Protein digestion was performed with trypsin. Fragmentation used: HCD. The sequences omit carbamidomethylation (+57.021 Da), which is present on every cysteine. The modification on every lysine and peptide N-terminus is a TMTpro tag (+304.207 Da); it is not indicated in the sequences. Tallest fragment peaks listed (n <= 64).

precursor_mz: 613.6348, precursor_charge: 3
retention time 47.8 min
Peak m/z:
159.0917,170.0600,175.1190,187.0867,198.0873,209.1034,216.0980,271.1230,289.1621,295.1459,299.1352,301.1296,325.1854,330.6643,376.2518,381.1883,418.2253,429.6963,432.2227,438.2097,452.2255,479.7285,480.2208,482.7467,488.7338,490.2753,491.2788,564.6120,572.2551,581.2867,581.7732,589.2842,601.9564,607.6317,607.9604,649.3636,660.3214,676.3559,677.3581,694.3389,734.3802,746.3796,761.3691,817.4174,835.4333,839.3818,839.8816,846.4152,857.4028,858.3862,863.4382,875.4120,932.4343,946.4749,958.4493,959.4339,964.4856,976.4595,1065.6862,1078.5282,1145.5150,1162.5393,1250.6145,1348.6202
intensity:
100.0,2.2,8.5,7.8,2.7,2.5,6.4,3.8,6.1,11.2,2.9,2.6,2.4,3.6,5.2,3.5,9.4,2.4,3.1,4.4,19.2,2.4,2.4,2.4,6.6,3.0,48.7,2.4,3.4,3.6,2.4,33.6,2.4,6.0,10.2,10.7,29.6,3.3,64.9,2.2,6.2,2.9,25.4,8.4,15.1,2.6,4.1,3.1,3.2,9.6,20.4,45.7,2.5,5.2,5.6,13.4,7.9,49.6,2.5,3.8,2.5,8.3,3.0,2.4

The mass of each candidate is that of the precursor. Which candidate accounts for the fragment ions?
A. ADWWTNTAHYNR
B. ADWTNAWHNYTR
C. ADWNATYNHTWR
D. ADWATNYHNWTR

ADWWTNTAHYNR, labeled A. Matches (b and y ions) = 24 for A, 7 for B, 7 for C and 7 for D.

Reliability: 0.99
Assigned peaks:
175.1190,y1
289.1621,y2
452.2255,y3
589.2842,y4
295.1459,y4++
660.3214,y5
330.6643,y5++
761.3691,y6
381.1883,y6++
875.4120,y7
438.2097,y7++
976.4595,y8
488.7338,y8++
1162.5393,y9
581.7732,y9++
1348.6202,y10
376.2518,b1
491.2788,b2
677.3581,b3
863.4382,b4
964.4856,b5
1078.5282,b6
1250.6145,b8
694.3389,b9++
572.2551,y4-NH3
857.4028,y7-H2O
858.3862,y7-NH3
429.6963,y7-NH3++
958.4493,y8-H2O
959.4339,y8-NH3
479.7285,y8-H2O++
480.2208,y8-NH3++
1145.5150,y9-NH3
946.4749,b5-H2O
649.3636,a3
607.6317,precursor-H2O+++
607.9604,precursor-NH3+++
198.0873,internal TN-H2O
209.1034,internal AH
216.0980,internal TN
301.1296,internal HY
159.0917,immonium W